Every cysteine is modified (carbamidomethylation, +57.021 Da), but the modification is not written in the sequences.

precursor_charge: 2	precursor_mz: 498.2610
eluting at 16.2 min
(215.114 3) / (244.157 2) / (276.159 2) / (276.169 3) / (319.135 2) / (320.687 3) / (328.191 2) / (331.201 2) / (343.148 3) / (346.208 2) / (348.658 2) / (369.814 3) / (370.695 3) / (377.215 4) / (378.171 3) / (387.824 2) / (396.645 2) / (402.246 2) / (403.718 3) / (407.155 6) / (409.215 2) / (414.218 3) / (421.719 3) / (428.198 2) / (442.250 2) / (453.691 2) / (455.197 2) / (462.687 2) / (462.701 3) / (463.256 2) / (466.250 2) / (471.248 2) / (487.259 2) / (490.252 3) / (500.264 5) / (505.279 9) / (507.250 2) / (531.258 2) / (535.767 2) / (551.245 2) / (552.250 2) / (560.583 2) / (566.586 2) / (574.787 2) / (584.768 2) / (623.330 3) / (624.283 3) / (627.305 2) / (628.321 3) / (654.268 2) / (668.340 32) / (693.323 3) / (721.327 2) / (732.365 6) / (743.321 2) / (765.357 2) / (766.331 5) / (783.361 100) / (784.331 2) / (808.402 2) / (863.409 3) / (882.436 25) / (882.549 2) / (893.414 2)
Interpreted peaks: 276.169 is y2; 377.215 is y3; 505.279 is y4; 668.340 is y5; 783.361 is y6; 882.436 is y7; 328.191 is b3; 487.259 is y4-H2O; 765.357 is y6-H2O; 766.331 is y6-NH3; 378.171 is int. VDY
Call: LVDYQTTR (confidence 0.99)
Backbone bonds with an ion: 6 of 7
Organism: Caulobacter vibrioides
Precursor neutral mass: 994.507 Da

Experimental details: Organism(s): Caulobacter vibrioides NA1000. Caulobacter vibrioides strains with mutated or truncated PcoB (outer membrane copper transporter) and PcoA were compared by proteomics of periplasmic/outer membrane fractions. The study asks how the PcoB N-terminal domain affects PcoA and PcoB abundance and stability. Sample conditions: strain: NA1000; medium: PYE. Proteolytic enzyme: trypsin. MS/MS acquired on timsTOF Pro.